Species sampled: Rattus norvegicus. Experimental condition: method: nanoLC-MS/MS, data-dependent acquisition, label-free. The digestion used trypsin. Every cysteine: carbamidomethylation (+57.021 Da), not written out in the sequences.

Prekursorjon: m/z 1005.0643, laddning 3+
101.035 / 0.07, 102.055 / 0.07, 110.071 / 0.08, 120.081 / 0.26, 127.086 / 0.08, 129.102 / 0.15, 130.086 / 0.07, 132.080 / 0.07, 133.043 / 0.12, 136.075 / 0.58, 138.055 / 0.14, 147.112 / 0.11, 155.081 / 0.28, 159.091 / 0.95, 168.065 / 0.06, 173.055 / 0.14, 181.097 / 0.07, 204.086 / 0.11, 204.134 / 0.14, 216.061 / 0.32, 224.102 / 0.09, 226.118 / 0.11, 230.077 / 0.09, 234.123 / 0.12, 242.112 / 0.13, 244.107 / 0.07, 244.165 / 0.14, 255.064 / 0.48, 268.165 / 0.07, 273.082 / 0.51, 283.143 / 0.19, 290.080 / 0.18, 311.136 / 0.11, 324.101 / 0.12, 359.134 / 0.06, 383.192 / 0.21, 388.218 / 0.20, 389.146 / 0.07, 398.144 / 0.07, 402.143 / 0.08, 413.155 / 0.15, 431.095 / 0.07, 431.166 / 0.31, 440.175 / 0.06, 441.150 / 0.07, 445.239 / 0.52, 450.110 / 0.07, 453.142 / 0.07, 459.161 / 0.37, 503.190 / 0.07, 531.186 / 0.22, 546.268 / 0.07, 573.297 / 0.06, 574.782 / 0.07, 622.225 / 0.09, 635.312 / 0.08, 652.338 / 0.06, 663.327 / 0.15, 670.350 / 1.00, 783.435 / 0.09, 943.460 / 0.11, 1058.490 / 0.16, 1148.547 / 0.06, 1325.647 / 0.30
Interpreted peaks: b_1 (101.035), imm E (102.055), PG-CO internal (127.086), y_1-H2O (129.102), y_1-NH3 (130.086), imm C(cam) (133.043), imm Y (136.075), y_1 (147.112), PG internal (155.081), imm W (159.091), DG internal (173.055), y_2 (204.134), b_2 (216.061), SPG-H2O internal (224.102), PQ internal (226.118), SPG internal (242.112), GW internal (244.107), PGL internal (268.165), b_3 (273.082), CE internal (290.080), YC internal (324.101), DGW internal (359.134), PGLD internal (383.192), y_4 (388.218), LDC internal (389.146), CSPG internal (402.143), a_4 (431.166), b_4-H2O (441.150), y_5 (445.239), CEC internal (450.110), YCE internal (453.142), b_4 (459.161), PGSCE internal (531.186), y_6 (573.297), b_5 (622.225), y_7-H2O (652.338), y_13²⁺ (663.327), y_7 (670.350), y_8 (783.435), y_9 (943.460), y_10 (1058.490), y_13 (1325.647)
First choice: [Carbamyl]-GDGWYCECSPGSCEPGLDCLPQGPSGK
ID confidence: 85%
Alternatives: other (confidence 15%)
Precursor error: -2.4 ppm
Backbone bonds with an ion: 15 of 26
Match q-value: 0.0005
Source protein: Uromodulin (Umod, A6I8L1)
Position in protein: 184-210
Species: Rattus norvegicus
Precursor neutral mass: 3012.171 Da